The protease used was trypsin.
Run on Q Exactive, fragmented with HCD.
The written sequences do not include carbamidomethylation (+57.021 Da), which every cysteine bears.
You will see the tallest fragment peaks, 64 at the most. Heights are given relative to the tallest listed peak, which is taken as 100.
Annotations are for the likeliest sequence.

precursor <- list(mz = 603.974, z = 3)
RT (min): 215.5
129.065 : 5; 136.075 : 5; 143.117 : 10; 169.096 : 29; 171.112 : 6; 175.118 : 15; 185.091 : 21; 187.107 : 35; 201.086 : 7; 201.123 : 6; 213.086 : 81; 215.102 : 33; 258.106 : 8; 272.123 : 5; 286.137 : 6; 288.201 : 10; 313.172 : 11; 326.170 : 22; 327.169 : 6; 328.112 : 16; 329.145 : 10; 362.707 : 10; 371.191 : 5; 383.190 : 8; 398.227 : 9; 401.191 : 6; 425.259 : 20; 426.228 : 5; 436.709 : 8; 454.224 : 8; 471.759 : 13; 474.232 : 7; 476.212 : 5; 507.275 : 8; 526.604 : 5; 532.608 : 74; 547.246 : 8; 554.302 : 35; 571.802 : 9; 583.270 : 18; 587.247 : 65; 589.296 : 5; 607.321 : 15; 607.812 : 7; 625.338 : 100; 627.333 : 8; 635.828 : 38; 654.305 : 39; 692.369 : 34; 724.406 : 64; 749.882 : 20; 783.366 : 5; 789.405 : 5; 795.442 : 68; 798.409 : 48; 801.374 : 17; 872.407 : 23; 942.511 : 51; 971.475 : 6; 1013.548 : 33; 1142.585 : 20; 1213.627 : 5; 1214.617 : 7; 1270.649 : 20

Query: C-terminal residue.
Arginine (R).

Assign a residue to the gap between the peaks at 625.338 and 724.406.
The gap comes to 99.068. The residue that fits is valine (V), residue mass 99.068.

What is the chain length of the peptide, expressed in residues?
Number of residues: 17.

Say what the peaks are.
internal GA 129.07
internal LG-CO 143.12
internal LG 171.11
y1 175.12
internal DP-CO 185.09
a2 187.11
internal AE 201.09
internal DP 213.09
b2 215.10
internal GAE 258.11
internal AEA 272.12
internal DLG 286.14
y2 288.20
y5++ 313.17
internal PDL 326.17
internal DPD 328.11
internal GAEA 329.15
y6++ 362.71
internal LGAE 371.19
internal PDLG 383.19
y7++ 398.23
y3 425.26
internal PDLGA 454.22
y8++ 471.76
y9++ 507.28
y15+++ 532.61
y4 554.30
y10++ 571.80
internal PDLGAE 583.27
y11++ 607.32
y5 625.34
y12++ 635.83
y13++ 692.37
y6 724.41
y14++ 749.88
y15-H2O++ 789.41
y7 795.44
y15++ 798.41
y8 942.51
y9 1013.55
y10 1142.59
y11 1213.63
y12 1270.65

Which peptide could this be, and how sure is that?
VDPDLGAEAFAVAEHLR (confidence 99%)